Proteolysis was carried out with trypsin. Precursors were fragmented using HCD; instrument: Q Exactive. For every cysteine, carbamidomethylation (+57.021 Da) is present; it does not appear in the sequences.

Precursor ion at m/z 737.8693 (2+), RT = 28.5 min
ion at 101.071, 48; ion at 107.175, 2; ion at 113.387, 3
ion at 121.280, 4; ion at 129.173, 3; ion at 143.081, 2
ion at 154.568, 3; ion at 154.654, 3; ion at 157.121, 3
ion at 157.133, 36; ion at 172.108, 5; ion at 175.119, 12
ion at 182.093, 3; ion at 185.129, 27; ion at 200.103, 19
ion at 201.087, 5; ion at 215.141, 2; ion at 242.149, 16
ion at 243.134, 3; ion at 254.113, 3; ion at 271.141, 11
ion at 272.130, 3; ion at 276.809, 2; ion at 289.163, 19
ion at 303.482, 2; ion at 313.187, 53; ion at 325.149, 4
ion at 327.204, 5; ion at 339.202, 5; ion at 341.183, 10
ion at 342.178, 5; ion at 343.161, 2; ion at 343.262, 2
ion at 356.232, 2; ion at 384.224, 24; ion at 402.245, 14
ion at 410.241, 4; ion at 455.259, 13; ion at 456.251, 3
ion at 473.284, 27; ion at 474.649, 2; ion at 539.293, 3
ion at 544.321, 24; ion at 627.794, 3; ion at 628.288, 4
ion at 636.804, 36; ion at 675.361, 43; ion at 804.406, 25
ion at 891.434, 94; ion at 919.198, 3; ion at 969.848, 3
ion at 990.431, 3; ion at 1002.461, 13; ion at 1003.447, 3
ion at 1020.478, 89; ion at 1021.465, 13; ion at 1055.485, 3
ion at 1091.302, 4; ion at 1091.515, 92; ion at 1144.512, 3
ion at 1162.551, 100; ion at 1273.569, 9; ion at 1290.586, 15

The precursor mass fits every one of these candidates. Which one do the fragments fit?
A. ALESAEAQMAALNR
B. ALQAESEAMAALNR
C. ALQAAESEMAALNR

(C)

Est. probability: 0.99
Peak assignments:
| m/z | ion |
|---|---|
| 101.071 | Imm-Q |
| 143.081 | AA internal |
| 157.133 | a2 |
| 172.108 | QA-CO internal |
| 175.119 | y1 |
| 185.129 | b2 |
| 200.103 | QA internal |
| 201.087 | AE internal |
| 242.149 | LQ internal |
| 271.141 | QAA internal |
| 289.163 | y2 |
| 313.187 | b3 |
| 356.232 | a4 |
| 384.224 | b4 |
| 402.245 | y3 |
| 455.259 | b5 |
| 456.251 | y4-NH3 |
| 473.284 | y4 |
| 544.321 | y5 |
| 636.804 | y12-H2O++ |
| 675.361 | y6 |
| 804.406 | y7 |
| 891.434 | y8 |
| 1002.461 | b10 |
| 1003.447 | y9-NH3 |
| 1020.478 | y9 |
| 1055.485 | b11-H2O |
| 1091.515 | y10 |
| 1162.551 | y11 |